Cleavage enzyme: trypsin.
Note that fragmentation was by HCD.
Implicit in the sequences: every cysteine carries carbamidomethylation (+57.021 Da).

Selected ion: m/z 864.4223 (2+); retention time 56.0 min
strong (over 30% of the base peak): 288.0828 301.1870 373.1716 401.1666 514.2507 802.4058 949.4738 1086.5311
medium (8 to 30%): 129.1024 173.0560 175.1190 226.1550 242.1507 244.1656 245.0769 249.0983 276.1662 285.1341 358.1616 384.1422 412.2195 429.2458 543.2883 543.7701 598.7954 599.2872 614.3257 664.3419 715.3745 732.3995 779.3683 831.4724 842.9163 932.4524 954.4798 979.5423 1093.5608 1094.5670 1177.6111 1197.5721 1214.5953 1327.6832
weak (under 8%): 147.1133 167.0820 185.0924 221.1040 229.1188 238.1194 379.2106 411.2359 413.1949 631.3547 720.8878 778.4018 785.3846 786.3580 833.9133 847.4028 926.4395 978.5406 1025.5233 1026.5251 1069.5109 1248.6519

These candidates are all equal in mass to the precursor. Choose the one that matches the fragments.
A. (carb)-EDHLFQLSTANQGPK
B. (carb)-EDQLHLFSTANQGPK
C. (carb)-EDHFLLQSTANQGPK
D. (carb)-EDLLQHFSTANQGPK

D, i.e. (carb)-EDLLQHFSTANQGPK. b and y ions with a match: 13 for A, 15 for B, 13 for C and 22 for D.

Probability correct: 0.99
Marked peaks: 129.10 (y1-H2O), 147.11 (y1), 173.06 (b1), 226.16 (y2-H2O), 229.12 (internal DL), 242.15 (internal LQ), 244.17 (y2), 285.13 (internal HF), 288.08 (b2), 301.19 (y3), 373.17 (a3), 379.21 (internal LQH), 401.17 (b3), 411.24 (y4-H2O), 412.22 (y4-NH3), 413.19 (internal QHF), 429.25 (y4), 514.25 (b4), 543.29 (y5), 543.77 (y10++), 598.80 (y11-H2O++), 599.29 (y11-NH3++), 614.33 (y6), 664.34 (y12++), 715.37 (y7), 720.89 (y13++), 778.40 (y14++), 779.37 (b6), 785.38 (y8-NH3), 802.41 (y8), 926.44 (b7), 932.45 (y9-NH3), 949.47 (y9), 1069.51 (y10-NH3), 1086.53 (y10), 1197.57 (y11-NH3), 1214.60 (y11), 1327.68 (y12)